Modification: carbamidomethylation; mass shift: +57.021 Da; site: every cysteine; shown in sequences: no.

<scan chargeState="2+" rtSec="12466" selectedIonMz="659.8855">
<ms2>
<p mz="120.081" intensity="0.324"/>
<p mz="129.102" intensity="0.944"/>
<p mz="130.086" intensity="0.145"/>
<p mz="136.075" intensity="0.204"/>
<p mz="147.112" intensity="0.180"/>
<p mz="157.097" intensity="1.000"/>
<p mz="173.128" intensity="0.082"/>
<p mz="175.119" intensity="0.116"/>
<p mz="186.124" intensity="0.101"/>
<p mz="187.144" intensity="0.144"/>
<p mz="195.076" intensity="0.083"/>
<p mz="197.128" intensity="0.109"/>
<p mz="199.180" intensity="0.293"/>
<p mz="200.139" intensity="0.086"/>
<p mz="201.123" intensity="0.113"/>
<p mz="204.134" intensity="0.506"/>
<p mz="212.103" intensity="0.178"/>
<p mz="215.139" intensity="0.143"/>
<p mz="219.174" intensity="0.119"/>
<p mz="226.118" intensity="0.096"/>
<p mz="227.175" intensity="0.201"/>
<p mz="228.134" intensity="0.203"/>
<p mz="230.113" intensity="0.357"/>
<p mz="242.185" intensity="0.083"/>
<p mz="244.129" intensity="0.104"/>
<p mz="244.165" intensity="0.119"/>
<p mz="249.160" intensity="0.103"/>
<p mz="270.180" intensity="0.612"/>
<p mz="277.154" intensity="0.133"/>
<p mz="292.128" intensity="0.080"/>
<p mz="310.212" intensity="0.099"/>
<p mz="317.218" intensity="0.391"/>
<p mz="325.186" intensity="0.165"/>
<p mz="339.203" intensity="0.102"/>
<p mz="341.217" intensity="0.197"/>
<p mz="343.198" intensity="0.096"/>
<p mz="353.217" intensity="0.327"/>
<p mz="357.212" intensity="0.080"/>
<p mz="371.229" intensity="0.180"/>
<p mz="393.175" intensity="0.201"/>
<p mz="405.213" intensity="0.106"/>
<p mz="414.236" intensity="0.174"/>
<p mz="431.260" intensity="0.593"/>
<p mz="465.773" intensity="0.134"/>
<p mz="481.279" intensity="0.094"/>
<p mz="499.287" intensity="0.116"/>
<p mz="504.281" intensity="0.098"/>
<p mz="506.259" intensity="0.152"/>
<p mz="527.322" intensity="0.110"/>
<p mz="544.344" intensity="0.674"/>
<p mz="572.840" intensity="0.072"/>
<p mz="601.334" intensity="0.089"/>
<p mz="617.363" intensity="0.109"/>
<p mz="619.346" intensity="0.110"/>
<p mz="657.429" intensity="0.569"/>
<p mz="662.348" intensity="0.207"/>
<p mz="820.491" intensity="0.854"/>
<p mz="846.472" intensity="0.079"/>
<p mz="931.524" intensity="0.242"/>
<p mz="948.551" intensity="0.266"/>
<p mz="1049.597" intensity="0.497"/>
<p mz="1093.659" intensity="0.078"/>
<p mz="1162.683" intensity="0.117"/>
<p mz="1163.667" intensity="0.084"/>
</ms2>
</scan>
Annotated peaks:
147.112  y1
204.134  y2
317.218  y3
431.260  y4
544.344  y5
657.429  y6
820.491  y7
948.551  y8
1049.597  y9
1162.683  y10
157.097  b1
270.180  b2
371.229  b3
499.287  b4
662.348  b5
130.086  y1-NH3
186.124  y2-H2O
414.236  y4-NH3
527.322  y5-NH3
931.524  y8-NH3
572.840  y10-H2O²⁺
353.217  b3-H2O
481.279  b4-H2O
129.102  a1
242.185  a2
187.144  internal LT-CO
197.128  internal LT-H2O
199.180  internal IL-CO
200.139  internal LN-CO
212.103  internal TQ-H2O
215.139  internal LT
227.175  internal IL
228.134  internal LN
230.113  internal TQ
249.160  internal YI-CO
277.154  internal YI
292.128  internal QY
325.186  internal LTQ-H2O
341.217  internal ILN
343.198  internal LTQ
393.175  internal TQY
405.213  internal QYI
504.281  internal YILN
506.259  internal LTQY
136.075  imm Y
Candidate: (+43.01)-LLTQYILNLGK (confidence 99%)
Elemental formula: C61H103N15O17
Calculated mass: 1317.7656 Da
Cleavages seen: 10 of 10
Precursor neutral mass: 1317.756 Da

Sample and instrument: Sample species: Homo sapiens. Experimental condition: run type: fraction series; strain: HEK293; material: cells; dose: 250 µg peptide; fraction: 04. The sample was digested using trypsin. MS2 fragmentation method: HCD.